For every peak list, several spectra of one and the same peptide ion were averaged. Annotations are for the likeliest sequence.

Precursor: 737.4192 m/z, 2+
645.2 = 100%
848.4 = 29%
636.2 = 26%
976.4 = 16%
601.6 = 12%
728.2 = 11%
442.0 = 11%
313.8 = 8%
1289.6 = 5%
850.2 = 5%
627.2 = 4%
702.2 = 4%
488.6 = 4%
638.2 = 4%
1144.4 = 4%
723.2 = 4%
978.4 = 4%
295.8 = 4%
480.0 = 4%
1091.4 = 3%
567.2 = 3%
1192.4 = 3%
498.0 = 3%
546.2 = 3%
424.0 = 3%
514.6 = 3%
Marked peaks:
b5 498.0
y10^2 546.2
y5 567.2
y12-H2O^2 636.2
y6 638.2
y12^2 645.2
b7 723.2
parent-H2O^2 728.2
y8 848.4
y9 976.4
y10 1091.4
y11 1192.4
y12 1289.6
Likeliest peptide: ALPTDKPLASAYVK (confidence 0.99)
Modifications: none
Calculated mass: 1472.8239 Da
Share of listed intensity explained: 75%
Cleavages seen: 8 of 13
Order not shown by the fragments: A1-L2, S10-K14

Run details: The sample was obtained from Danio rerio. Tandem mass spectra were obtained by CID. Expect fragment mass errors of up to 0.5 m/z.